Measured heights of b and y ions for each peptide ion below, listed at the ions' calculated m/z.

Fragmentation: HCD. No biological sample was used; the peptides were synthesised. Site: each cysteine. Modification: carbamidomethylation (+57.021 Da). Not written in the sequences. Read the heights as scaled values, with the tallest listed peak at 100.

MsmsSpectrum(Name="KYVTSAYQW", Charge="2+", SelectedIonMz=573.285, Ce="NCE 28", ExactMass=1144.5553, peakList={205.097: (100, "y1"), 292.166: (4, "b2"), 333.156: (20, "y2"), 391.234: (20, "b3"), 407.211: (5, "b7(2+)"), 471.240: (2, "b8(2+)"), 492.282: (11, "b4"), 496.219: (4, "y3"), 579.314: (10, "b5"), 650.351: (97, "b6"), 755.336: (3, "y6"), 813.414: (74, "b7"), 941.473: (88, "b8")})

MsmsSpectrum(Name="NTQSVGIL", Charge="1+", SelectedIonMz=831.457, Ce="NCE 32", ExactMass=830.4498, peakList={216.098: (100, "b2"), 344.156: (48, "b3"), 431.188: (73, "b4"), 587.278: (27, "b6")})

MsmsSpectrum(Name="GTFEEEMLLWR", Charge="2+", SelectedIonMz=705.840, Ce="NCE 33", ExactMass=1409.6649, peakList={159.076: (9, "b2"), 175.119: (50, "y1"), 306.145: (4, "b3"), 361.198: (51, "y2"), 435.187: (4, "b4"), 474.282: (46, "y3"), 587.366: (38, "y4"), 718.407: (58, "y5"), 847.449: (67, "y6"), 976.492: (100, "y7"), 1105.535: (68, "y8"), 1252.603: (15, "y9")})

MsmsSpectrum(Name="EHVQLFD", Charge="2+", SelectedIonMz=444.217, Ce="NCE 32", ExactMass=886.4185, peakList={134.045: (40, "y1"), 267.109: (49, "b2"), 281.113: (24, "y2"), 366.177: (49, "b3"), 394.197: (4, "y3"), 494.236: (100, "b4"), 607.320: (49, "b5"), 754.388: (3, "b6")})

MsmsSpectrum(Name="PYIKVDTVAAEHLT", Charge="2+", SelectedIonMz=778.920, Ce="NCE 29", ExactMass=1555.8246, peakList={120.066: (13, "y1"), 261.123: (100, "b2"), 370.208: (30, "y3"), 374.207: (27, "b3"), 499.251: (13, "y4"), 502.302: (13, "b4"), 570.288: (10, "y5"), 601.371: (17, "b5"), 641.325: (17, "y6"), 648.862: (40, "y12(2+)"), 662.848: (67, "b12(2+)"), 719.390: (33, "b13(2+)"), 841.441: (7, "y8"), 916.514: (10, "b8"), 956.468: (30, "y9"), 987.551: (7, "b9"), 1055.537: (23, "y10"), 1183.632: (23, "y11"), 1187.631: (27, "b11"), 1296.716: (10, "y12")})

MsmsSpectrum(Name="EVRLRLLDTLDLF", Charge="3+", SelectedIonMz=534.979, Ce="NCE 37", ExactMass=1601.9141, peakList={166.086: (39, "y1"), 229.118: (2, "b2"), 279.170: (3, "y2"), 327.706: (1, "b5(2+)"), 440.790: (2, "b7(2+)"), 498.303: (22, "b4"), 548.827: (9, "b9(2+)"), 605.369: (6, "b10(2+)"), 662.883: (100, "b11(2+)"), 719.425: (4, "b12(2+)")})

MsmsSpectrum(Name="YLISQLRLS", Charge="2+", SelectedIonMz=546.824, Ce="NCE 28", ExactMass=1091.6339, peakList={106.050: (17, "y1"), 219.134: (4, "y2"), 277.155: (82, "b2"), 375.235: (7, "y3"), 390.239: (10, "b3"), 408.751: (13, "y7(2+)"), 437.761: (6, "b7(2+)"), 477.271: (2, "b4"), 488.319: (13, "y4"), 494.303: (7, "b8(2+)"), 605.329: (3, "b5"), 616.378: (14, "y5"), 703.410: (85, "y6"), 718.413: (3, "b6"), 816.494: (100, "y7"), 874.515: (6, "b7")})

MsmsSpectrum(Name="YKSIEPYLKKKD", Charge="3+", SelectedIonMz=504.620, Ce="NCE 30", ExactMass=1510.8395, peakList={134.045: (14, "y1"), 262.140: (13, "y2"), 292.166: (24, "b2"), 359.692: (7, "b6(2+)"), 379.198: (3, "b3"), 390.235: (7, "y3"), 446.269: (33, "y7(2+)"), 510.790: (12, "y8(2+)"), 518.330: (10, "y4"), 567.332: (7, "y9(2+)"), 610.848: (100, "y10(2+)"), 621.324: (6, "b5"), 631.414: (12, "y5"), 674.895: (25, "y11(2+)"), 794.477: (6, "y6"), 881.440: (6, "b7"), 891.530: (30, "y7"), 1020.572: (8, "y8")})

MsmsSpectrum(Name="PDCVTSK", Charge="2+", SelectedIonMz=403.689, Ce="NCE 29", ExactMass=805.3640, peakList={147.113: (24, "y1"), 213.087: (23, "b2"), 234.145: (25, "y2"), 297.649: (1, "y5(2+)"), 335.193: (41, "y3"), 373.118: (29, "b3"), 434.261: (13, "y4"), 472.186: (8, "b4"), 573.234: (3, "b5"), 594.292: (42, "y5"), 709.319: (100, "y6")})